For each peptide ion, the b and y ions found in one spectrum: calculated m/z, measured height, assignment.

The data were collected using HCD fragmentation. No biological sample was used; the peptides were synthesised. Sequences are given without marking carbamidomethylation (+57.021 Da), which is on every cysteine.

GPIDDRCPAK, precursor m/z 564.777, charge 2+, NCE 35
147.113: 465 (y1)
155.081: 993 (b2)
218.150: 47 (y2)
268.166: 93 (b3)
315.203: 213 (y3)
373.684: 124 (y6(2+))
383.193: 148 (b4)
407.679: 99 (b7(2+))
431.198: 101 (y7(2+))
456.206: 66 (b8(2+))
487.740: 102 (y8(2+))
498.219: 102 (b5)
536.266: 475 (y9(2+))
631.334: 340 (y5)
654.321: 66 (b6)
746.361: 409 (y6)
814.351: 278 (b7)
861.388: 999 (y7)
974.472: 522 (y8)
982.441: 430 (b9)

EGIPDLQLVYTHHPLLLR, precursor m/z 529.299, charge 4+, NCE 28
175.119: 189 (y1)
187.071: 67 (b2)
288.203: 51 (y2)
300.155: 58 (b3)
306.216: 132 (y5(2+))
374.745: 129 (y6(2+))
401.287: 63 (y3)
416.912: 115 (y10(3+))
443.275: 243 (y7(2+))
493.798: 225 (y8(2+))
497.293: 89 (y12(3+))
512.235: 303 (b5)
575.330: 771 (y9(2+))
605.681: 203 (y15(3+))
611.424: 803 (y5)
624.864: 999 (y10(2+))
681.406: 948 (y11(2+))
745.436: 358 (y12(2+))
748.483: 345 (y6)
753.378: 157 (b7)
801.978: 144 (y13(2+))
859.491: 138 (y14(2+))
885.542: 127 (y7)
986.589: 103 (y8)

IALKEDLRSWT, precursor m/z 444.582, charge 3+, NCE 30
120.066: 398 (y1)
185.128: 405 (b2)
298.213: 31 (b3)
306.145: 30 (y2)
470.285: 26 (b8(2+))
513.801: 43 (b9(2+))
517.767: 999 (y8(2+))
549.278: 141 (y4)
574.309: 425 (y9(2+))
606.840: 34 (b10(2+))
609.828: 943 (y10(2+))
662.362: 434 (y5)
670.377: 62 (b6)
777.389: 313 (y6)
906.432: 773 (y7)
1034.526: 226 (y8)